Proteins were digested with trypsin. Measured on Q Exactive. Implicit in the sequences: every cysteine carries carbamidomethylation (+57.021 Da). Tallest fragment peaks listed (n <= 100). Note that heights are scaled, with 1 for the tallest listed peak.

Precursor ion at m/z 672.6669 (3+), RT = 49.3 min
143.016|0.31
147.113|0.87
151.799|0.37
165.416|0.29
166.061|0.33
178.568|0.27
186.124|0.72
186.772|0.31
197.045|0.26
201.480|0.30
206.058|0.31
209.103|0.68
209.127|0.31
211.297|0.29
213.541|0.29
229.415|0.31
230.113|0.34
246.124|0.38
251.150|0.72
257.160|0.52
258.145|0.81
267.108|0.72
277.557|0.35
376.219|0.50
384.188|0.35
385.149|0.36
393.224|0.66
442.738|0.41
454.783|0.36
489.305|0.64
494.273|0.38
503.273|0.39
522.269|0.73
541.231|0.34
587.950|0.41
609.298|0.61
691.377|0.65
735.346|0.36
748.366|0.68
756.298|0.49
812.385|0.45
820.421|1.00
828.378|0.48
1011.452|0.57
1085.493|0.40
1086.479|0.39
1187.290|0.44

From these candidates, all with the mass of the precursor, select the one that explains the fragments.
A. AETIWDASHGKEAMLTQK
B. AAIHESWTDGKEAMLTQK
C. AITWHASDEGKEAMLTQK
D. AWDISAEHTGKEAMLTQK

The peptide is AAIHESWTDGKEAMLTQK (B). Matched ions (b and y): 7 for A, 11 for B, 8 for C and 7 for D.

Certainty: confident, 99%
Fragment assignments:
147.113,y(1)
257.160,y(2)-H2O
258.145,y(2)-NH3
376.219,y(3)
393.224,b(4)
489.305,y(4)
494.273,y(9)-H2O++
503.273,y(9)++
522.269,b(5)
609.298,b(6)
691.377,y(6)
812.385,y(14)++
820.421,y(7)
1011.452,b(9)